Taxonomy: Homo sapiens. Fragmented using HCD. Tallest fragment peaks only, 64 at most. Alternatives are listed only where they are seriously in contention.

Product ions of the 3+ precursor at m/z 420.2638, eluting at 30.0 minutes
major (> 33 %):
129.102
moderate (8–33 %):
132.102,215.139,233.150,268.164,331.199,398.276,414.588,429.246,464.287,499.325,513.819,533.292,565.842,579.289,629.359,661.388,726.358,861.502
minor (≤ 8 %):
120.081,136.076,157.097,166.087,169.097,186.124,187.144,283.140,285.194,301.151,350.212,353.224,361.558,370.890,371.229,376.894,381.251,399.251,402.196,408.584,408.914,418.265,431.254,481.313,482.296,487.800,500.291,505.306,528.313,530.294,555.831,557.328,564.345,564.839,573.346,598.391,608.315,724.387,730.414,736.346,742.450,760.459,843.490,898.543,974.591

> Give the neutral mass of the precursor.
M = (m/z − 1.00728) × 3 = 1257.770 Da.

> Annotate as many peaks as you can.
{"internal-GV-CO": 129.102, "y1": 132.102, "internal-GV": 157.097, "b2-NH3": 169.097, "b2": 186.124, "y2-H2O": 215.139, "y2": 233.150, "b3-NH3": 268.164, "b3": 285.194, "internal-KDG": 301.151, "y6^2": 331.199, "internal-GVIT": 371.229, "b4-NH3": 381.251, "b4": 398.276, "internal-DGKT": 402.196, "p-NH3^3": 414.588, "y4": 418.265, "internal-KDGK": 429.246, "y8^2": 431.254, "b5-H2O": 481.313, "b5-NH3": 482.296, "y9^2": 487.800, "b5": 499.325, "b10-NH3^2": 505.306, "b10^2": 513.819, "y5": 533.292, "b11-NH3^2": 555.831, "y11-NH3^2": 557.328, "b11^2": 564.345, "y11^2": 565.842, "b6": 598.391, "y6": 661.388, "y7-H2O": 742.450, "y7": 760.459, "y8-H2O": 843.490, "y8": 861.502, "b9": 898.543, "y9": 974.591}

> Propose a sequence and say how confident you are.
KGVITVKDGKTL 0.99